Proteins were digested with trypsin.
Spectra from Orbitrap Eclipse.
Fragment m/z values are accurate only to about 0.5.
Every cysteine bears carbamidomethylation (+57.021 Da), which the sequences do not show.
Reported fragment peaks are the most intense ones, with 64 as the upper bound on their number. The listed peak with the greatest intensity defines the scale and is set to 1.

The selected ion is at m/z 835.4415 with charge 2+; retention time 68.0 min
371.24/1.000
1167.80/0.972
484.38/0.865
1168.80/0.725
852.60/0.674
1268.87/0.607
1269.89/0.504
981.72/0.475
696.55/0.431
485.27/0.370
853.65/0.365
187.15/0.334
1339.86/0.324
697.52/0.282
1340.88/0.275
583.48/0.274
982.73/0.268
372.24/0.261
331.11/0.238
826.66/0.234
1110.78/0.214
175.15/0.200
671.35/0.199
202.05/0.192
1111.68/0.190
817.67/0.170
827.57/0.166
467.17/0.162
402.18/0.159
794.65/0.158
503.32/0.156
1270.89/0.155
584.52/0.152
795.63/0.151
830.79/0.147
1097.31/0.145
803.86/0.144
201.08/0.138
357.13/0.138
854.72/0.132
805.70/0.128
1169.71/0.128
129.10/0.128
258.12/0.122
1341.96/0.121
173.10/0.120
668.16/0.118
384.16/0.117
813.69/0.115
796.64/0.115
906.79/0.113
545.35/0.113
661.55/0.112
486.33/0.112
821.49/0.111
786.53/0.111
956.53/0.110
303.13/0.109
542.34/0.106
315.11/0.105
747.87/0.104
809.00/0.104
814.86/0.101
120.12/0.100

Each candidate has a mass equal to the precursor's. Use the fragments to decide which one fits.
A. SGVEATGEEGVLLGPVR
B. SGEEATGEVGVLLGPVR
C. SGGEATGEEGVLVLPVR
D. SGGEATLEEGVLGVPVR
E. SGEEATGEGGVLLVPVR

Candidate C. Matched b and y ions per candidate: 3 for A, 2 for B, 17 for C, 11 for D and 6 for E.

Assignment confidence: 0.99
Labelled peaks:
175.15  y1
202.05  b3
303.13  a4
331.11  b4
371.24  y3
372.24  y3 13C
384.16  b5-H2O
402.18  b5
484.38  y4
485.27  y4 13C
503.32  b6
542.34  b7-H2O
583.48  y5
671.35  b8-H2O
696.55  y6
795.63  y7
826.66  precursor-H2O++
852.60  y8
853.65  y8 13C
956.53  b11-H2O
981.72  y9
982.73  y9 13C
1110.78  y10
1111.68  y10 13C
1167.80  y11
1168.80  y11 13C
1268.87  y12
1269.89  y12 13C
1339.86  y13
1340.88  y13 13C